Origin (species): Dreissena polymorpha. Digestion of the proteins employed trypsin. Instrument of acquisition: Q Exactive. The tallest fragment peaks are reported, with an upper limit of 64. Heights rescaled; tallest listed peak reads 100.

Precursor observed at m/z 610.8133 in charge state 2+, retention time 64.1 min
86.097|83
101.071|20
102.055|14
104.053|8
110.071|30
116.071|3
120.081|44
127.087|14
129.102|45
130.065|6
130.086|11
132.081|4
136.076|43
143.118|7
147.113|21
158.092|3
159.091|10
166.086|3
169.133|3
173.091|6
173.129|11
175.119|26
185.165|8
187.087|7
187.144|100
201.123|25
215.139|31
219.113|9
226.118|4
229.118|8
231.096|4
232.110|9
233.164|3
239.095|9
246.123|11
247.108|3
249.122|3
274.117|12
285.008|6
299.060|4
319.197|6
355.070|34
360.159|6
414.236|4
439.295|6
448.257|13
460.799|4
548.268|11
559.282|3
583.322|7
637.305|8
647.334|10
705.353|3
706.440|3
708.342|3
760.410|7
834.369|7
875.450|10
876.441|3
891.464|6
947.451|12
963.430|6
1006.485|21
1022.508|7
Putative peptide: TIMDIVNDTAK, firm
Modified residues: none | Formula: C51H89N13O19S | Calculated monoisotopic mass: 1219.6118 Da | Error: +0.2 ppm | Matched intensity: 45% | Bonds covered: 6 of 10 | Protein match: BD-FAE-like domain-containing protein (DPMN_032734, A0A9D4RKI7) | Residues: 507-517 | Organism: Dreissena polymorpha
Interpreted peaks:
86.10  imm(L/I)
104.05  imm(M)
129.10  y1-H2O
130.09  y1-NH3
147.11  y1
187.14  a2
201.12  y2-NH3
215.14  b2
319.20  y3
360.16  internal IMD
548.27  y5
647.33  y6
875.45  y8
1006.49  y9